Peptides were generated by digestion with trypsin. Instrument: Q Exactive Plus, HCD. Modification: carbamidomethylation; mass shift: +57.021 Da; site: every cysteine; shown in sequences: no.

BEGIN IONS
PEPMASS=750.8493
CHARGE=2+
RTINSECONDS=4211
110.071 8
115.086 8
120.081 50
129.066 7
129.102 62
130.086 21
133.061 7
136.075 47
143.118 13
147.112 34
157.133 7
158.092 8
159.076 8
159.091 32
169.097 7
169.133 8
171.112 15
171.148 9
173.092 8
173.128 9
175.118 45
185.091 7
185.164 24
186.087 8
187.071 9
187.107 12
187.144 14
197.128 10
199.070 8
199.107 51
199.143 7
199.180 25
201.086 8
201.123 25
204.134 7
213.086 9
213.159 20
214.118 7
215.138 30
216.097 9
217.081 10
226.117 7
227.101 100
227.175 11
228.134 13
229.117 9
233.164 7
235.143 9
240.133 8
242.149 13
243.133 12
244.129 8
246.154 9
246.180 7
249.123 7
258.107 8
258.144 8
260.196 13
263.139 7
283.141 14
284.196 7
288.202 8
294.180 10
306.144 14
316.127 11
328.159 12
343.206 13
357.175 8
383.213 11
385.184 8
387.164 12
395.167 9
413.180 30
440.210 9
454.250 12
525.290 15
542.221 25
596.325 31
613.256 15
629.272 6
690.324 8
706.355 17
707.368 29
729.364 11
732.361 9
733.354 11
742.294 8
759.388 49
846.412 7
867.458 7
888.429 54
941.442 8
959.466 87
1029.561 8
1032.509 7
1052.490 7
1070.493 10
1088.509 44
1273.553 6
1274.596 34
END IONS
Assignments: imm(H) at 110.071; imm(Y) at 136.075; y1-NH3 at 158.092; imm(W) at 159.091; int. EA-CO at 173.092; y1 at 175.118; a2 at 199.107; int. EA at 201.086; int. AAA at 214.118; b2 at 227.101; y2 at 246.154; int. YAA at 306.144; int. WE at 316.127; y3 at 383.213; a3 at 385.184; int. AWE at 387.164; b3-H2O at 395.167; b3 at 413.180; y4 at 454.250; y5 at 525.290; b4 at 542.221; y6 at 596.325; b5 at 613.256; b6 at 742.294; y7 at 759.388; y8 at 888.429; y9 at 959.466; y10-H2O at 1070.493; y10 at 1088.509; y11 at 1274.596
Potential peptides:
1. [+26.0157]-EAWEAEYAAAHAR (confidence 0.90)
Mass error: +3.1 ppm
Explained intensity: 48%
Backbone bonds with an ion: 11 of 12
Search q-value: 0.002
Precursor neutral mass: 1499.684 Da
Order taken from the database: E1-A2